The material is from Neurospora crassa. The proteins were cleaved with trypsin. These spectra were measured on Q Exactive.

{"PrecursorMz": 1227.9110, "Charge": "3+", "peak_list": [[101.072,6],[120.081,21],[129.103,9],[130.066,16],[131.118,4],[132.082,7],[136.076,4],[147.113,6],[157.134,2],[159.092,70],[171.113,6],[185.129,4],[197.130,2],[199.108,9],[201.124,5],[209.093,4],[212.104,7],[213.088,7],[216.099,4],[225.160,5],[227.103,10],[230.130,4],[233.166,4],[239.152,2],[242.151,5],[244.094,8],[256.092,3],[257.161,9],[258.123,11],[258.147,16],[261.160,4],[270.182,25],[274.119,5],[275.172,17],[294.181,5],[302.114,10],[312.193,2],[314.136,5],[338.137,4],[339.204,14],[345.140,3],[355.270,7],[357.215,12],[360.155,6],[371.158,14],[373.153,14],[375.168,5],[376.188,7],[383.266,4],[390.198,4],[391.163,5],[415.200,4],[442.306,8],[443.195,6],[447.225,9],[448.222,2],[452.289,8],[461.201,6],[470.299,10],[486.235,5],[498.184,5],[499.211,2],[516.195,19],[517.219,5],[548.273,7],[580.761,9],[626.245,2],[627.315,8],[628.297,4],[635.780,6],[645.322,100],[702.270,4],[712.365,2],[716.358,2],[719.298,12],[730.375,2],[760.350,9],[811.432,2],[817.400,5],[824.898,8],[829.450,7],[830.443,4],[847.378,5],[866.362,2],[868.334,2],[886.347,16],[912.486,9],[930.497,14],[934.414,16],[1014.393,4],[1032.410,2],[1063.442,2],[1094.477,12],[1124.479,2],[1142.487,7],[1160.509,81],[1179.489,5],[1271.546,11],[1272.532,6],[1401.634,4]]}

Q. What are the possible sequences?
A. LGVLSPDFTPNYTNEFLDWALQPESSDPTGDQK
Confidence: 0.99

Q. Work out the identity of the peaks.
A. 101.072 (immonium Q); 120.081 (immonium F); 129.103 (y1-H2O); 136.076 (immonium Y); 147.113 (y1); 157.134 (int(AL-CO)); 159.092 (immonium W); 171.113 (b2); 185.129 (int(AL)); 199.108 (int(TP)); 201.124 (int(LS)); 209.093 (int(PE-H2O)); 212.104 (int(PN)); 213.088 (int(PD)); 216.099 (int(TN)); 227.103 (int(PE)); 230.130 (int(WA-CO)); 233.166 (int(FL-CO)); 242.151 (int(LQ)); 244.094 (int(NE)); 257.161 (y2-H2O); 258.123 (int(WA)); 258.147 (y2-NH3); 261.160 (int(FL)); 270.182 (b3); 274.119 (int(DW-CO)); 275.172 (y2); 302.114 (int(DW)); 314.136 (int(PES)); 339.204 (int(LQP)); 345.140 (int(TNE)); 355.270 (a4); 357.215 (int(GVLS)); 360.155 (int(PDF)); 371.158 (int(DPTG)); 373.153 (int(DWA)); 375.168 (int(PNY)); 376.188 (int(FLD)); 383.266 (b4); 390.198 (y3); 391.163 (int(NEF)); 415.200 (int(LDW)); 442.306 (a5); 447.225 (y4); 452.289 (b5-H2O); 461.201 (int(PDFT)); 470.299 (b5); 486.235 (int(LDWA)); 516.195 (int(PESSD)); 548.273 (y5); 580.761 (y11++); 627.315 (y6-H2O); 628.297 (y6-NH3); 635.780 (y12-H2O++); 645.322 (y6); 719.298 (int(PNYTNE)); 760.350 (y7); 811.432 (b8-H2O); 829.450 (b8); 847.378 (y8); 912.486 (b9-H2O); 930.497 (b9); 934.414 (y9); 1160.509 (y11); 1271.546 (y12-NH3)

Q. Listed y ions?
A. y1, y2, y3, y4, y5, y6, y7, y8, y9 and y11.

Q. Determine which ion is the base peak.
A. The ion y6 gives the peak at m/z 645.322; it corresponds to the last 6 residues (PTGDQK), charge 1+.

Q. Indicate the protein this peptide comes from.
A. 4-amino-5-hydroxymethyl-2-methylpyrimidine phosphate synthase (nmt-1, A7UXC1), residues 286 to 318.

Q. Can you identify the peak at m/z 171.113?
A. m/z 171.113 = b2; the first 2 residues (LG), charge 1+.